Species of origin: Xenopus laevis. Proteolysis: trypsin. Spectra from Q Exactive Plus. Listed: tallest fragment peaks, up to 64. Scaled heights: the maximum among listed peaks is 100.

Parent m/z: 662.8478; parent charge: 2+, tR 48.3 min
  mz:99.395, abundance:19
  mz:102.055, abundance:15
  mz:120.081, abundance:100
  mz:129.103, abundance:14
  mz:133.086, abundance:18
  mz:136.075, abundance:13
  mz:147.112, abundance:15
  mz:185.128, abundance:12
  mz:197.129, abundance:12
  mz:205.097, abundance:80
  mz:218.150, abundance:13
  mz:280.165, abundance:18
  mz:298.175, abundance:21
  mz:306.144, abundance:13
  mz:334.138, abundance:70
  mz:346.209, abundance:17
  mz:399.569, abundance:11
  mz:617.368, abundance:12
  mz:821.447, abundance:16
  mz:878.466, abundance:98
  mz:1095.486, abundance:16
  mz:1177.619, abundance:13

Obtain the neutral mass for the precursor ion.
1323.681 Da, found by subtracting 1.00728 from the m/z and multiplying the difference by 2.

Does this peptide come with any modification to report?
Nope.

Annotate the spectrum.
y1+ +K (147.112); y2+ +A (218.150); y3+ +Q (346.209); y6+ +SAI (617.368); y8+ +GF (821.447); y9+ +G (878.466); y12+ +GEL (1177.619); b2+ +FG (205.097); b3+ +E (334.138); y1-H2O+ (129.103); a3+ (306.144); AI internal (185.128); imm. E (102.055); imm. F (120.081)

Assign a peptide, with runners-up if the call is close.
- FGELGGFSAIQAK (0.99)

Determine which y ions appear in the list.
y1, y2, y3, y6, y8, y9 and y12.

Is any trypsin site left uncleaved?
There are none.